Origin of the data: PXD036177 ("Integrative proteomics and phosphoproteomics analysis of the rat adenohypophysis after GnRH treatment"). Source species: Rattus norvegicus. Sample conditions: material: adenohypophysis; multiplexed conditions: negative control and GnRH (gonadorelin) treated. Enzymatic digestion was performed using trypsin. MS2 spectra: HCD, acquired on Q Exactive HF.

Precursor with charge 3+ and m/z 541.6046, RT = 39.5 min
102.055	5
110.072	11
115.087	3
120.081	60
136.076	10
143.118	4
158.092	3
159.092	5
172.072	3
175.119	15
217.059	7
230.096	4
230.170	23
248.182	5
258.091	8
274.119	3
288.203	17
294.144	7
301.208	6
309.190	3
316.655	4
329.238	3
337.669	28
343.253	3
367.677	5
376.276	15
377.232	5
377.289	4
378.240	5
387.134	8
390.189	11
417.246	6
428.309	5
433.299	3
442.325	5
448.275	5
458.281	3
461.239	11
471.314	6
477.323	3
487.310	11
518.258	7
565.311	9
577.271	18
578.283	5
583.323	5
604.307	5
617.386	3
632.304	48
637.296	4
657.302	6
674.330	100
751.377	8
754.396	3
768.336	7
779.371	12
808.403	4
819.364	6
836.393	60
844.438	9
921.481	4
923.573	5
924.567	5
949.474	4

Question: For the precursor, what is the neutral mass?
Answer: 1621.792 Da. Working: subtract the proton mass 1.00728 from the m/z, then multiply by 3.

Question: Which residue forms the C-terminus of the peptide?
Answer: Arginine, R.

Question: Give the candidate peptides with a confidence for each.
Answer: [TMT6plex]-AC[Carbamidomethyl]GNFGIPC[Carbamidomethyl]ELR 0.99

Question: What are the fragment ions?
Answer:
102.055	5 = immonium E
110.072	11 = none
115.087	3 = none
120.081	60 = immonium F
136.076	10 = none
143.118	4 = none
158.092	3 = y1-NH3
159.092	5 = none
172.072	3 = int. GN
175.119	15 = y1
217.059	7 = none
230.096	4 = int. PC[Carbamidomethyl]-CO
230.170	23 = intact tag
248.182	5 = none
258.091	8 = int. PC[Carbamidomethyl]
274.119	3 = none
288.203	17 = y2
294.144	7 = none
301.208	6 = b1
309.190	3 = none
316.655	4 = none
329.238	3 = none
337.669	28 = y5 2+
343.253	3 = none
367.677	5 = none
376.276	15 = none
377.232	5 = none
377.289	4 = none
378.240	5 = none
387.134	8 = int. PC[Carbamidomethyl]E
390.189	11 = none
417.246	6 = y3
428.309	5 = none
433.299	3 = none
442.325	5 = none
448.275	5 = none
458.281	3 = none
461.239	11 = b2
471.314	6 = none
477.323	3 = none
487.310	11 = none
518.258	7 = b3
565.311	9 = none
577.271	18 = none
578.283	5 = none
583.323	5 = none
604.307	5 = a4
617.386	3 = none
632.304	48 = b4
637.296	4 = none
657.302	6 = y5-NH3
674.330	100 = y5
751.377	8 = a5
754.396	3 = none
768.336	7 = none
779.371	12 = b5
808.403	4 = a6
819.364	6 = b6-NH3
836.393	60 = b6
844.438	9 = y7
921.481	4 = a7
923.573	5 = none
924.567	5 = none
949.474	4 = b7